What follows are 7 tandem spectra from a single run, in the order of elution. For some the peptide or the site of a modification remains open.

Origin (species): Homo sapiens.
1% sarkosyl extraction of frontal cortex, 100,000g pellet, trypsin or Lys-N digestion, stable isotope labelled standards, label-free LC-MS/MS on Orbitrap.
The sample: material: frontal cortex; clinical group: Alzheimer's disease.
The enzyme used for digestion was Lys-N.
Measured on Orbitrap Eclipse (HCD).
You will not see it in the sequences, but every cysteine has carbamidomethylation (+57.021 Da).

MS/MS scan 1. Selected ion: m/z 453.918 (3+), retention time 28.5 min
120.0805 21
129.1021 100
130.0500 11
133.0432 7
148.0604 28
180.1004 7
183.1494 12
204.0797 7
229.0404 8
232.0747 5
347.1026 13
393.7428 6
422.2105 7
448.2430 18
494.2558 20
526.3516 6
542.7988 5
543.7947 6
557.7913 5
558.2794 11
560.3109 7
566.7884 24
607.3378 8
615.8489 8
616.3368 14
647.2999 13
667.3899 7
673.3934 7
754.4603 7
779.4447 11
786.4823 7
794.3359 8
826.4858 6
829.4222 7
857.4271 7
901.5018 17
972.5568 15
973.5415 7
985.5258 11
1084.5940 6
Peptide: KVCADLIRGAKE 0.99
Source protein: Small ribosomal subunit protein uS10 (RPS20, P60866)
Peak assignments: 148.0604 y1, 566.7884 y10^2, 448.2430 parent-NH3^3, 901.5018 y8, 972.5568 y9, 616.3368 y11^2, 347.1026 internal-CAD, 130.0500 y1-H2O, 558.2794 y10-NH3^2, 560.3109 y5, 133.0432 imm. C(cam), 786.4823 y7, 673.3934 y6, 393.7428 y7^2, 1084.5940 b10, 557.7913 y10-H2O^2, 542.7988 b10^2

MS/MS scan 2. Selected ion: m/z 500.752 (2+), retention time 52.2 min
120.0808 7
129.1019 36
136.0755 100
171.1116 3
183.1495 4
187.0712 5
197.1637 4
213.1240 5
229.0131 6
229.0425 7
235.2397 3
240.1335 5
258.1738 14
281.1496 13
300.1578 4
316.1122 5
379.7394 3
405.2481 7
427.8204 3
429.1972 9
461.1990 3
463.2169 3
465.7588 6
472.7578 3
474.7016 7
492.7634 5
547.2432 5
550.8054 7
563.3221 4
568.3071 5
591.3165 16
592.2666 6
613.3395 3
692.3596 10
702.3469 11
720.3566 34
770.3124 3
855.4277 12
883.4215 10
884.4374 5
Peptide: KYLGEEYV 0.99
Source protein: Serotransferrin (TF, P02787)
Peak assignments: 136.0755 imm. Y, 720.3566 b6, 591.3165 b5, 281.1496 y2, 855.4277 a7, 702.3469 b6-H2O, 883.4215 b7, 692.3596 a6, 429.1972 internal-LGEE, 405.2481 b3, 187.0712 internal-GE, 316.1122 internal-GEE, 300.1578 internal-LGE, 563.3221 a5, 463.2169 internal-YLGE, 171.1116 internal-LG

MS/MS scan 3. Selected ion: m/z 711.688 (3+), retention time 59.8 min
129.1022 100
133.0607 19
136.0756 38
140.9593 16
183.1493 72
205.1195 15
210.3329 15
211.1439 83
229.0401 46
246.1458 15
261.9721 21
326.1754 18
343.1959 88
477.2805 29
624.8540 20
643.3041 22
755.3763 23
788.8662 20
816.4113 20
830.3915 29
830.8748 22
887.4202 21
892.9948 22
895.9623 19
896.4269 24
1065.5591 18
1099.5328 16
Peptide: KGYKPPDEGPSEYQTIPLN 0.90
Source protein: COP9 signalosome complex subunit 5 (COPS5, Q92905)
Peak assignments: 343.1959 y3, 136.0756 imm. Y, 830.3915 b15-H2O^2, 477.2805 b4, 643.3041 b12^2, 830.8748 b15-NH3^2, 887.4202 b16-NH3^2, 788.8662 b14^2, 133.0607 y1, 246.1458 y2

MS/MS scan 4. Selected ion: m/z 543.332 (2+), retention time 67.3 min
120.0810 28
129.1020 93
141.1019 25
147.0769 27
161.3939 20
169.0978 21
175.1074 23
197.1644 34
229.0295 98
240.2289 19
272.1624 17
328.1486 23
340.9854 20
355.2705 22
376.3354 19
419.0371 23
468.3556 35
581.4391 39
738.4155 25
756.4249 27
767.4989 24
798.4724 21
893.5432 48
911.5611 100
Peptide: KILIIGESGVG 0.99
Source protein: Ras-related protein Rab-18 (RAB18, Q9NP72)
Peak assignments: 911.5611 b9, 893.5432 b9-H2O, 581.4391 b5, 468.3556 b4, 767.4989 b7, 175.1074 y2, 355.2705 b3

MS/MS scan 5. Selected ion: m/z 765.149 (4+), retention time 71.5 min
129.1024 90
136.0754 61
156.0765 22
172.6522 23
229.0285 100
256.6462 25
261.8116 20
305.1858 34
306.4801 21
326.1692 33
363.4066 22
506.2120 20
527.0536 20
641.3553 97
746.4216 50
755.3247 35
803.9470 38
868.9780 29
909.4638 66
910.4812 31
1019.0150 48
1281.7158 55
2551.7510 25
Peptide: KVEVVEERQAIPLDENEGIYVQDVKTG 0.60
Peak assignments: 641.3553 b11^2, 909.4638 y8, 136.0754 imm. Y, 1281.7158 b11, 746.4216 b13^2, 803.9470 b14^2, 305.1858 y3, 326.1692 internal-PLD

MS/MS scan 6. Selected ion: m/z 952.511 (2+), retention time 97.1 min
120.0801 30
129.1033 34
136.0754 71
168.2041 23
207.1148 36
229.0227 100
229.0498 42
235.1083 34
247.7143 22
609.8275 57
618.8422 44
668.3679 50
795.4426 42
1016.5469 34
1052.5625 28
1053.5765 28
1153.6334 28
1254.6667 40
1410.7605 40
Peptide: KGFSYLVTGVTTVGVAYAA 0.90
Peak assignments: 136.0754 imm. Y, 668.3679 b13-H2O^2, 618.8422 b12-H2O^2, 795.4426 b7, 1410.7605 b14, 1254.6667 b12, 235.1083 internal-FS, 120.0801 imm. F, 1052.5625 b10, 1153.6334 b11

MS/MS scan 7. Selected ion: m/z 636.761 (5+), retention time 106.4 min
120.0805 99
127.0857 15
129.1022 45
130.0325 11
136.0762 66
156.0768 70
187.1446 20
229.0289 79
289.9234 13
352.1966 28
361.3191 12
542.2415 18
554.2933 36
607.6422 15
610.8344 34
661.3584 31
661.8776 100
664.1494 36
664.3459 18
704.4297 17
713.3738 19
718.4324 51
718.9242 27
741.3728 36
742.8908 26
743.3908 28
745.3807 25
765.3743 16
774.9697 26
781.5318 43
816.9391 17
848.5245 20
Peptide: KIKQGLLPSLEDLLFYTIAEGQEKIPVH 0.90
Source protein: Glutaminase kidney isoform, mitochondrial (GLS, O94925)
Peak assignments: 120.0805 imm. F, 156.0768 y1, 136.0762 imm. Y, 718.4324 b13^2, 781.5318 b7, 554.2933 y10^2, 610.8344 y11^2, 661.3584 y12^2, 352.1966 y3, 743.3908 y13^2 isotope, 774.9697 b14^2, 742.8908 y13^2, 542.2415 internal-PSLED